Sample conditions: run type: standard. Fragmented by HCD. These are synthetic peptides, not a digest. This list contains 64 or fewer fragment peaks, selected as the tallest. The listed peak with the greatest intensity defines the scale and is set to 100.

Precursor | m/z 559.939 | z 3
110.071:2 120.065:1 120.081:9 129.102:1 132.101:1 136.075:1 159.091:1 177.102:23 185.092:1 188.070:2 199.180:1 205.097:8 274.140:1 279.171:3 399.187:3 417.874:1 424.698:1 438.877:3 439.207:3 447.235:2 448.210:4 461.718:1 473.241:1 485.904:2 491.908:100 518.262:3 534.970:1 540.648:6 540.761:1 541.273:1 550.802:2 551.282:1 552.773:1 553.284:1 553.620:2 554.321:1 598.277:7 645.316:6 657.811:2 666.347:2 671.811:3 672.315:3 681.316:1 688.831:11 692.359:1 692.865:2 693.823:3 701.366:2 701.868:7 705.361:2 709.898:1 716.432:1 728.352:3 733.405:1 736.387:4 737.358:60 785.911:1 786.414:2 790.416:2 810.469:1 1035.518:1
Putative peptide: GFPSGMGAAGRHLC(+57.02)FL
Estimated confidence: 0.90
Formula: C74H112N22O19S2 | Monoisotopic mass: 1676.7916 Da | Bonds covered: 6 of 15 | Precursor neutral mass: 1676.795 Da | Order taken from the database: G1-F2, G5-M6, G7-C14
Identified fragments: imm(H) at 110.071; imm(F) at 120.081; y1 at 132.101; a2 at 177.102; b2 at 205.097; y2 at 279.171; y14+++ at 491.908; y10++ at 551.282; y12++ at 645.316; y13++ at 688.831; y14-H2O++ at 728.352; y14++ at 737.358